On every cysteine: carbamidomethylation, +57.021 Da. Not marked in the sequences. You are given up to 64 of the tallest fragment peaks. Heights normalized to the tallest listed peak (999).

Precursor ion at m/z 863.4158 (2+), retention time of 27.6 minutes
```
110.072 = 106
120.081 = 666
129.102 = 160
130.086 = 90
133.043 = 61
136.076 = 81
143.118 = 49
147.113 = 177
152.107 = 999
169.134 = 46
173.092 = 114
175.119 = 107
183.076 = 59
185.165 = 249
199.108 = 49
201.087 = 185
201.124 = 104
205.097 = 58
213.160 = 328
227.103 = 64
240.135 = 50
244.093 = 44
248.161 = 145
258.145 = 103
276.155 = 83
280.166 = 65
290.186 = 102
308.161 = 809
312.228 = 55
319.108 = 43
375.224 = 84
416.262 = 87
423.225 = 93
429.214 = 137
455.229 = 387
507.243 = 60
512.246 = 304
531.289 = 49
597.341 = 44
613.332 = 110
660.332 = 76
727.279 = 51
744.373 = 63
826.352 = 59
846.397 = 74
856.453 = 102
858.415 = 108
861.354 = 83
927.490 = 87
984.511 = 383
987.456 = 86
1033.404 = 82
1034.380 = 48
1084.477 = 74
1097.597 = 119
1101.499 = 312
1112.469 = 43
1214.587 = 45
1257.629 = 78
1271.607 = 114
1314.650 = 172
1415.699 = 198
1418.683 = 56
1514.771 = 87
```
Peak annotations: {"imm. H": 110.072, "imm. F": 120.081, "y1-H2O": 129.102, "y1-NH3": 130.086, "y1": 147.113, "internal FG": 205.097, "internal NE": 244.093, "y2-H2O": 258.145, "y2": 276.155, "a2": 280.166, "b2": 308.161, "y3": 375.224, "b3": 455.229, "b4": 512.246, "y5": 613.332, "y6": 744.373, "y7": 858.415, "y8": 987.456, "y9-NH3": 1084.477, "y9": 1101.499, "y10": 1214.587, "y11": 1271.607, "y12": 1418.683}
Peptide candidates:
  (-17.03)-QK(+68.03)FGINENMTHVEK: 0.99
Modifications: cyclisation to pyroglutamate on the N-terminus and crotonylation on K2
Monoisotopic mass: 1724.8192 Da
Error: -1.3 ppm
Explained intensity: 45%
Bonds covered: 11 of 13
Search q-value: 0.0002
Measured neutral mass: 1724.817 Da

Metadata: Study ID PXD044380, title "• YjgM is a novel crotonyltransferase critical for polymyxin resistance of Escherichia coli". The sample under study is from Escherichia coli. Experimental condition: material: whole-cell protein; genotype: wild type; extract: crotonyl-lysine peptide enrichment. The peptides result from digestion with trypsin. The instrument was Q Exactive, and the fragmentation method was HCD.